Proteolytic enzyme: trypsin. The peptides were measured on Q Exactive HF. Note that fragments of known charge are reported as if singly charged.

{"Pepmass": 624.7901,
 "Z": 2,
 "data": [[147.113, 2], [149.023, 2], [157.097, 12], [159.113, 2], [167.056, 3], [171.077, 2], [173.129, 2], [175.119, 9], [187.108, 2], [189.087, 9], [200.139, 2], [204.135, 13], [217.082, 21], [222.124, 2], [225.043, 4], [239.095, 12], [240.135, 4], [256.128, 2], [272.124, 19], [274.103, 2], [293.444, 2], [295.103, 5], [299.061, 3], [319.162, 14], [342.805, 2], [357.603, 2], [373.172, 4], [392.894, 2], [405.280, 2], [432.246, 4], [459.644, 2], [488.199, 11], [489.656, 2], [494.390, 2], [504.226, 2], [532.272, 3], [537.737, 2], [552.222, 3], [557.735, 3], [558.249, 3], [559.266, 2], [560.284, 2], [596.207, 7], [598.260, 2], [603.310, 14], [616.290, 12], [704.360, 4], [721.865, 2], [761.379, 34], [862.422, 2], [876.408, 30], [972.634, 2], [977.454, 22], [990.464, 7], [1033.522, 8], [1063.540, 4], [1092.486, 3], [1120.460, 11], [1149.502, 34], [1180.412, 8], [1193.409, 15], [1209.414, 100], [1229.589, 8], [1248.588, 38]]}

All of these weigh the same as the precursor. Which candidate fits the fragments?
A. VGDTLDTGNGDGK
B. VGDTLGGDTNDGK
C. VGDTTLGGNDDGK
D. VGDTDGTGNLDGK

The answer is D.

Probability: 99%
Peak labels:
- 147.113: y1
- 157.097: b2
- 187.108: y2-NH3
- 204.135: y2
- 272.124: b3
- 274.103: internal GDT
- 319.162: y3
- 373.172: b4
- 432.246: y4
- 488.199: b5
- 537.737: y11-H2O++
- 603.310: y6
- 704.360: y7
- 761.379: y8
- 876.408: y9
- 977.454: y10
- 1092.486: y11
- 1149.502: y12